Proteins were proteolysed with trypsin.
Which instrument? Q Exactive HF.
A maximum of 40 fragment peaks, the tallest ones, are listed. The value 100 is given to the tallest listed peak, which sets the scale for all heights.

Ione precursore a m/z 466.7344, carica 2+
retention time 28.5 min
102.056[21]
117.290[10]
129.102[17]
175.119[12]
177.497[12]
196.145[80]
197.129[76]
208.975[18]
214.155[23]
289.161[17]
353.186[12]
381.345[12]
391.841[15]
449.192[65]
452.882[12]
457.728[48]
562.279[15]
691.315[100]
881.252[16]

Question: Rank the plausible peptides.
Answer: QIEIC(cam)NR (confidence 99%)

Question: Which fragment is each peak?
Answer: E immonium 102.056; y1 175.119; a2 214.155; y2 289.161; y3 449.192; p-H2O²⁺ 457.728; y4 562.279; y5 691.315

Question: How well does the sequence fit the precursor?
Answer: Taking 466.7346 as the calculated m/z, the error equals -0.3 ppm.

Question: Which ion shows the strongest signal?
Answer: The peak at m/z 691.315 is y5: the last 5 residues (EICNR), charge 1+.

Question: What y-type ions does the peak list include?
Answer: y1, y2, y3, y4 and y5.